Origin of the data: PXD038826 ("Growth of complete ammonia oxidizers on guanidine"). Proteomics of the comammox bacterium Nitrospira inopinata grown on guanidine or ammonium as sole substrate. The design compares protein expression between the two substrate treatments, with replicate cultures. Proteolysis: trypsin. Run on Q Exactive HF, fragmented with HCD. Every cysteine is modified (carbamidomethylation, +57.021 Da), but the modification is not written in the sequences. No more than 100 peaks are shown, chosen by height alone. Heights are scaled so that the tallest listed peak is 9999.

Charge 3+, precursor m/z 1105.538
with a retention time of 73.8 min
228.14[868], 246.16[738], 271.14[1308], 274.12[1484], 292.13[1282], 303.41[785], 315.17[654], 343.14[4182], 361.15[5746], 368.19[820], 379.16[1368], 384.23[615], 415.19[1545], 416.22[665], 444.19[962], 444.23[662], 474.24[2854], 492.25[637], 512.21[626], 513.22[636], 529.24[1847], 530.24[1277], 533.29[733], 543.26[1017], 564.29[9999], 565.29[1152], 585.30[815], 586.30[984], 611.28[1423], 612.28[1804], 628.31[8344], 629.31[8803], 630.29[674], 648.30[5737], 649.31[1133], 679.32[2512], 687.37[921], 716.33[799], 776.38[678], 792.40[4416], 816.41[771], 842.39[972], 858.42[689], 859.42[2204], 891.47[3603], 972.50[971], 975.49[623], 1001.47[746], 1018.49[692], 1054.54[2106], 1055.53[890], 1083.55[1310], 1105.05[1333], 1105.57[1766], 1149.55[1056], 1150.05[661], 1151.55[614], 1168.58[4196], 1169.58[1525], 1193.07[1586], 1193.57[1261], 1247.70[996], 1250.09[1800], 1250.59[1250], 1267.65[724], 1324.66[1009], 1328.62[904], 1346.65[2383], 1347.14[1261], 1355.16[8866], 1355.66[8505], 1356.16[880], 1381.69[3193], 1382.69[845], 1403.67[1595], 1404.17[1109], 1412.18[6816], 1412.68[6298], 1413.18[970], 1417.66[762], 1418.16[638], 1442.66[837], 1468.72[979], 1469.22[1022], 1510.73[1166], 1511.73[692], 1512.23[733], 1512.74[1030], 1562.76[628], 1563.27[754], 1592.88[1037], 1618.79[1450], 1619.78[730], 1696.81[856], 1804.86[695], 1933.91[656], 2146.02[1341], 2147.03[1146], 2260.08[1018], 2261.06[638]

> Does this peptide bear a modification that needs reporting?
Yes. Modification list: carbamylation on the N-terminus.

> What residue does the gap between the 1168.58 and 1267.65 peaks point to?
Gap 99.07: valine (V), residue mass 99.07.

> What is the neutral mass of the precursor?
It is 3313.592 Da, since (m/z − 1.00728) × 3 gives that value.

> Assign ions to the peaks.
mz,ion
246.16,y2
564.29,y5
679.32,y6
792.40,y7
891.47,y8
1054.54,y9
1168.58,y10
1267.65,y11
1324.66,y12
1381.69,y13
1510.73,y14
1696.81,y15
1149.55,y20²⁺
1193.07,y21²⁺
1250.09,y22²⁺
1355.16,y24²⁺
1412.18,y25²⁺
1468.72,y26²⁺
1562.76,y28²⁺
292.13,b2
379.16,b3
492.25,b4
1618.79,b14
1804.86,b15
1933.91,b16
1151.55,y10-NH3
1346.65,y24-NH3²⁺
1403.67,y25-NH3²⁺
274.12,b2-H2O
361.15,b3-H2O
474.24,b4-H2O
228.14,internal IN
271.14,internal GVN
315.17,internal SIN
416.22,internal TSIN
444.19,internal QEW
565.29,y5 isotope
1150.05,y20²⁺ isotope
1169.58,y10 isotope
1193.57,y21²⁺ isotope
1250.59,y22²⁺ isotope
1347.14,y24-NH3²⁺ isotope
1355.66,y24²⁺ isotope
1356.16,y24²⁺ 2nd isotope
1382.69,y13 isotope
1404.17,y25-NH3²⁺ isotope
1412.68,y25²⁺ isotope
1413.18,y25²⁺ 2nd isotope
1469.22,y26²⁺ isotope
1511.73,y14 isotope
1512.74,y14 2nd isotope
1563.27,y28²⁺ isotope
1619.78,b14 isotope

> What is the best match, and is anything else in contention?
(carb)-FTSINPLNSSTRQEWEGGVNYVIDGFNAR
Posterior probability: 85%

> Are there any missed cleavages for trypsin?
1 missed, following R12.

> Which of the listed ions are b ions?
b2, b3, b4, b14, b15 and b16.

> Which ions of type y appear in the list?
y2, y5, y6, y7, y8, y9, y10, y11, y12, y13, y14, y15, y20, y21, y22, y24, y25, y26 and y28.